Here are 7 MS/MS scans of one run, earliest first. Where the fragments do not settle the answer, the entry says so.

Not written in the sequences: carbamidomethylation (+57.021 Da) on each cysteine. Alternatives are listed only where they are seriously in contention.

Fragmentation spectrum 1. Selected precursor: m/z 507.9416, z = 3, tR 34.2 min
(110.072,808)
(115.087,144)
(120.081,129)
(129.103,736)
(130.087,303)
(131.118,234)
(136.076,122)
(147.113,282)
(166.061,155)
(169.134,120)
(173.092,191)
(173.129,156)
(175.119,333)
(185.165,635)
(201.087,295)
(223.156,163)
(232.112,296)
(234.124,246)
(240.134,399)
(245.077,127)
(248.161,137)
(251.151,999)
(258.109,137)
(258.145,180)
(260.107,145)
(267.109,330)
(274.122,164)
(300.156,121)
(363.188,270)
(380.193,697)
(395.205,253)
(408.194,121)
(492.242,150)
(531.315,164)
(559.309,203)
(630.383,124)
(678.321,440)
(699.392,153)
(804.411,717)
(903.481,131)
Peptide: LCVLHEKT[Dehydrated]PVSEK
Assignment confidence: 25%
Alternative assignments: LCVLHE[Dehydrated]KTPVSEK (10%); something unlisted (65%)
Marked peaks (top candidate): 110.072 [imm H] | 129.103 [y1-H2O] | 380.193 [internal-LHE] | 130.087 [y1-NH3] | 147.113 [y1] | 363.188 [y3] | 395.205 [internal-HEK] | 559.309 [y5] | 173.092 [y3-H2O++] | 258.145 [y2-H2O] | 274.122 [b2]

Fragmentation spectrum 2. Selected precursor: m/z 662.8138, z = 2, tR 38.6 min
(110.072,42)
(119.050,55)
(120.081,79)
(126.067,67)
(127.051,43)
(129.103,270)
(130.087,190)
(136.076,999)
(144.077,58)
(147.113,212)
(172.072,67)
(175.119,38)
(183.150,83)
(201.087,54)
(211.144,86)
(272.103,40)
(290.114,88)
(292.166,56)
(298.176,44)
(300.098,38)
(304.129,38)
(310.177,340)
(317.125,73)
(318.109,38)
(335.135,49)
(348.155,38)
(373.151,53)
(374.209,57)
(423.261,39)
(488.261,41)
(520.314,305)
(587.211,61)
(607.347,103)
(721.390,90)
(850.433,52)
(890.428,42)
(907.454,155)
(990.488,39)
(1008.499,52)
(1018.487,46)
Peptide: NGYT[Dehydrated]GENSPLYK
Assignment confidence: 80%
Alternative assignments: something unlisted (20%)
Marked peaks: 136.076 [imm Y] | 310.177 [y2] | 520.314 [y4] | 129.103 [y1-H2O] | 147.113 [y1] | 130.087 [y1-NH3] | 907.454 [y8] | 607.347 [y5] | 721.390 [y6] | 211.144 [internal-PL] | 183.150 [internal-PL-CO] | 317.125 [b3-H2O] | 172.072 [b2] | 587.211 [b6-NH3] | 144.077 [a2] | 374.209 [internal-PLY] | 292.166 [y2-H2O] | 850.433 [y7] | 335.135 [b3] | 298.176 [internal-SPL] | 890.428 [y8-NH3] | 423.261 [y3] | 990.488 [y9] | 304.129 [internal-GYT[Dehydrated]] | 318.109 [b3-NH3]

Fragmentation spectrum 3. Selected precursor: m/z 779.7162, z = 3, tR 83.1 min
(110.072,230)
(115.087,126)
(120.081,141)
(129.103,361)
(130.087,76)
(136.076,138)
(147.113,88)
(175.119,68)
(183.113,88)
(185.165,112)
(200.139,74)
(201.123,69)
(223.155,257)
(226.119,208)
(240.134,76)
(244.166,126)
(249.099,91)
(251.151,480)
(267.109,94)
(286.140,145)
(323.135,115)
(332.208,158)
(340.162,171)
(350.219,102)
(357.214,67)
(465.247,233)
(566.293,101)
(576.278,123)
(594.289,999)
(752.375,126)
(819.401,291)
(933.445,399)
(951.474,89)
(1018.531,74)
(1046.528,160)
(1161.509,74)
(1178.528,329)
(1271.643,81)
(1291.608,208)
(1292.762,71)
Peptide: HLVDEPQNLIKQNCDQFE[Dehydrated]K
Assignment confidence: 75%
Alternative assignments: HLVDEPQNLIKQNCD[Dehydrated]QFEK (10%)
Marked peaks (top candidate): 594.289 [b5] | 251.151 [b2] | 933.445 [b8] | 129.103 [y1-H2O] | 1178.528 [y9] | 819.401 [b7] | 223.155 [a2] | 465.247 [b4] | 110.072 [imm H] | 226.119 [internal-PQ] | 1291.608 [y10] | 340.162 [internal-PQN] | 1046.528 [b9] | 332.208 [b3-H2O] | 120.081 [imm F] | 576.278 [b5-H2O] | 350.219 [b3] | 566.293 [a5] | 147.113 [y1] | 240.134 [y2-H2O] | 130.087 [y1-NH3] | 1018.531 [a9] | 1161.509 [y9-NH3]

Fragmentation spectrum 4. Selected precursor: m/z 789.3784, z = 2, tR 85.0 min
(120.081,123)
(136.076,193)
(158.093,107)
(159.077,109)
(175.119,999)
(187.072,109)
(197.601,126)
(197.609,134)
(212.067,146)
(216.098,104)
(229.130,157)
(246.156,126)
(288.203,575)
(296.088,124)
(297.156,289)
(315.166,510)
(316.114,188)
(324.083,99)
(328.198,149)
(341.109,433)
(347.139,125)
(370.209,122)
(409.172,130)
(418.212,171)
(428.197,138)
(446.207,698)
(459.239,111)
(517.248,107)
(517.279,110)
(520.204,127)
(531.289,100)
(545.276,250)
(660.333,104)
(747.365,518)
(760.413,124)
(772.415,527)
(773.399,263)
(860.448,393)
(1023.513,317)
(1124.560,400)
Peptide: N[Ammonia-loss]NEITYLSEQDLR
Assignment confidence: 35%
Alternative assignments: NN[Ammonia-loss]EITYLSEQDLR (35%); something unlisted (30%)
Marked peaks (top candidate): 175.119 [y1] | 288.203 [y2] | 747.365 [y6] | 341.109 [b3] | 1124.560 [y9] | 860.448 [y7] | 1023.513 [y8] | 136.076 [imm Y] | 212.067 [b2] | 158.093 [y1-NH3] | 660.333 [y5] | 531.289 [y4] | 324.083 [b3-NH3]

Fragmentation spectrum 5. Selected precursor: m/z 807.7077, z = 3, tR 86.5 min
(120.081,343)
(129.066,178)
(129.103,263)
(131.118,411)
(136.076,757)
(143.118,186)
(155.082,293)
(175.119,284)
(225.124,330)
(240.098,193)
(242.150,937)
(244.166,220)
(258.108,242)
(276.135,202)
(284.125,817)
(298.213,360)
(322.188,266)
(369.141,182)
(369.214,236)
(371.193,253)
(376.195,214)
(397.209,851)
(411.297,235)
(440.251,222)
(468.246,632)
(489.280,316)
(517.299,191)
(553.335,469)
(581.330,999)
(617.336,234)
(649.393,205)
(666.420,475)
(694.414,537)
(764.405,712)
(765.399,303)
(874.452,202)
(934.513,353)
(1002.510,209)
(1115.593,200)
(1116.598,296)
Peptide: ATN[Deamidated]YNRGDQSTDYGIFQINSR
Assignment confidence: 40%
Alternative assignments: ATNYN[Deamidated]RGDQSTDYGIFQINSR (30%); ATNYNRGDQ[Deamidated]STDYGIFQINSR (10%); something unlisted (20%)
Marked peaks (top candidate): 136.076 [imm Y] | 764.405 [y6] | 934.513 [y8] | 120.081 [imm F] | 489.280 [y4] | 155.082 [b2-H2O] | 175.119 [y1] | 617.336 [y5] | 376.195 [y3]

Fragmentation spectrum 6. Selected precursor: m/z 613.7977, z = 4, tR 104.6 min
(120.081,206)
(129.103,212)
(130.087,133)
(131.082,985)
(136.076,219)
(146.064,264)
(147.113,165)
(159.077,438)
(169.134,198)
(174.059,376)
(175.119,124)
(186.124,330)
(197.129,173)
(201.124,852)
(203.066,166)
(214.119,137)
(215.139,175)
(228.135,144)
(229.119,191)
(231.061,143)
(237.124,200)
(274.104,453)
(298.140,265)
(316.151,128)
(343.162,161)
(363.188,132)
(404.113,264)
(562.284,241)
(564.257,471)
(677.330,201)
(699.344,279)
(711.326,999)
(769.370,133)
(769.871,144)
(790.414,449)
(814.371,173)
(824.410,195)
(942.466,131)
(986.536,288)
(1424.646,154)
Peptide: SADLNVDSIITYW[Dioxidation]KDHGAASEK
Assignment confidence: 40%
Alternative assignments: something unlisted (60%)
Marked peaks: 131.082 [a2] | 274.104 [b3] | 159.077 [b2] | 699.344 [y7] | 298.140 [internal-DSI-H2O] | 562.284 [y6] | 136.076 [imm Y] | 129.103 [y1-H2O] | 814.371 [y8] | 147.113 [y1] | 343.162 [internal-DLN] | 1424.646 [y12] | 769.871 [y13++ M+1] | 769.370 [y13++] | 130.087 [y1-NH3] | 363.188 [y3] | 942.466 [y9] | 316.151 [internal-DSI]

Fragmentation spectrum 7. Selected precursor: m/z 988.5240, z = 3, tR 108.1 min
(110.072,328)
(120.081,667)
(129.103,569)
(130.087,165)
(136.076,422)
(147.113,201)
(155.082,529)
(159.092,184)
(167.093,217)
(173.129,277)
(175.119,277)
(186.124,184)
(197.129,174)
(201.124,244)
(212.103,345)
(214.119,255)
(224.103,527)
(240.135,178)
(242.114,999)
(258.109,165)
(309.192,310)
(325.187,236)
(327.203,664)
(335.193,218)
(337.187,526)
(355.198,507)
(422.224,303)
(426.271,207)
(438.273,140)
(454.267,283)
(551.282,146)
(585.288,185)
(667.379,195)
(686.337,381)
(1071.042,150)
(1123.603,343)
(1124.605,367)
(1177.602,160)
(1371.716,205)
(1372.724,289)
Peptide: SLTLYVEVACNGLLGAGKGSMIAAPDPEK picked at isotope +2
Assignment confidence: 25%
Alternative assignments: SLTLYVEVACN[Deamidated]GLLGAGKGSMIAAPDPEK picked at isotope +1 (10%); something unlisted (65%)
Marked peaks (top candidate): 129.103 [y1-H2O] | 355.198 [y3-H2O] | 136.076 [imm Y] | 173.129 [a2] | 201.124 [b2] | 147.113 [y1] | 585.288 [y5] | 240.135 [internal-AAP] | 130.087 [y1-NH3]

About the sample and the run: Taxonomy: Mus musculus. Protease for the digest: trypsin. MS instrument: Q Exactive HF | fragmentation: HCD.